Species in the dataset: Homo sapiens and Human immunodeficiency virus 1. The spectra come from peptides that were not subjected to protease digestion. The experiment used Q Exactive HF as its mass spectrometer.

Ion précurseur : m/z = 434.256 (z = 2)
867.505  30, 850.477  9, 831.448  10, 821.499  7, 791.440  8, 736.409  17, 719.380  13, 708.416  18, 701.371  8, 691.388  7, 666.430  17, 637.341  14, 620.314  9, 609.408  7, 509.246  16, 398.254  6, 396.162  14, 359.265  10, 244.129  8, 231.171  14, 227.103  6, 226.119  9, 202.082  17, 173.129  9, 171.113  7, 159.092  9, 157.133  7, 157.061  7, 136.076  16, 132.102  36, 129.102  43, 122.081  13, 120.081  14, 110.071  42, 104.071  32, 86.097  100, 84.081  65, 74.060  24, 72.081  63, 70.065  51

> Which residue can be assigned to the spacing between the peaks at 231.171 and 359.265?
The gap equals 128.094 and corresponds to lysine (K), which has a residue mass of 128.095.

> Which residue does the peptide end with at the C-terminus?
L/I (leucine or isoleucine).

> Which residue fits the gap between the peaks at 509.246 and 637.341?
Observed 128.095, residue mass 128.095, matched to lysine (K).

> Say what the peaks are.
86.097 is imm. L/I | 84.081 is imm. K-NH3 | 72.081 is imm. V | 110.071 is imm. H | 132.102 is y1 | 867.505 is parent | 708.416 is a7 | 736.409 is b7 | 666.430 is y6 | 202.082 is b2 | 509.246 is b5 | 637.341 is b6 | 396.162 is b4 | 231.171 is y2 | 719.380 is b7-NH3 | 359.265 is y3 | 620.314 is b6-NH3 | 609.408 is y5

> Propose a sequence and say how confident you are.
SNGHIKVL
Confidence in the match: secure

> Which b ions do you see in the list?
b2, b4, b5, b6 and b7.

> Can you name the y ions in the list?
y1, y2, y3, y5 and y6.

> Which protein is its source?
Activating signal cointegrator 1 complex subunit 3 (ASCC3, Q8N3C0, Homo sapiens), residues 799 to 806.